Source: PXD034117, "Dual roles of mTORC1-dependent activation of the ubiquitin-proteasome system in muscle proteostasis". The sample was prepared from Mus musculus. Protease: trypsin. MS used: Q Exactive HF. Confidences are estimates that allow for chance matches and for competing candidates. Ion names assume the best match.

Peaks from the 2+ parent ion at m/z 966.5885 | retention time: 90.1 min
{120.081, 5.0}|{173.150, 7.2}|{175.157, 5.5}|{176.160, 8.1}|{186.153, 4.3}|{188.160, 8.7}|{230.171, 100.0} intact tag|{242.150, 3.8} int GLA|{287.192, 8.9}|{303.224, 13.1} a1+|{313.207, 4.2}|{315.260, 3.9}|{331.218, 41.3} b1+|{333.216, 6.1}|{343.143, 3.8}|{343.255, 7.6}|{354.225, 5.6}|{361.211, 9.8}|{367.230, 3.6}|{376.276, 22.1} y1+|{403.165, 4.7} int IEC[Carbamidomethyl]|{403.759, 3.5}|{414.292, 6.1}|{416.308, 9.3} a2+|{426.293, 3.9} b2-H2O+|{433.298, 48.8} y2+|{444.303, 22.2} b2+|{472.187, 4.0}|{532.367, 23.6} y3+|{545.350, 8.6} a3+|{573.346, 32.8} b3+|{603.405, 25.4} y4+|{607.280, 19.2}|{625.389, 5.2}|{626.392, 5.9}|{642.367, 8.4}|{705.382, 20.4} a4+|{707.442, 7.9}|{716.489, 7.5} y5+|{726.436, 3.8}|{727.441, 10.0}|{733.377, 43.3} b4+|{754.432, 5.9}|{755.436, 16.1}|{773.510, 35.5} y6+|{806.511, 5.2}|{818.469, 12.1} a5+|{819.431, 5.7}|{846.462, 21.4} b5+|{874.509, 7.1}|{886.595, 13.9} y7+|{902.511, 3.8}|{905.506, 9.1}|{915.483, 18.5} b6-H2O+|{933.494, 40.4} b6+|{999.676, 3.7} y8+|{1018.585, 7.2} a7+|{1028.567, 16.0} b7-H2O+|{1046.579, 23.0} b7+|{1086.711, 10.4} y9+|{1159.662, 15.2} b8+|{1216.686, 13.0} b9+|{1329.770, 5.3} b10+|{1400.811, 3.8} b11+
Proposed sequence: [TMT6plex]-TIEC[Carbamidomethyl]ISLIGLAVGK[TMT6plex]
Posterior probability: 99%
Chemical formula: C81[13C]8H156N18[15N]2O24S
Theoretical neutral mass: 1931.1531 Da
Error: +4.8 ppm
Bond coverage: 13 of 13
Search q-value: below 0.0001
Source protein: Importin-5 (Ipo5, Q8BKC5)
Order taken from the database: none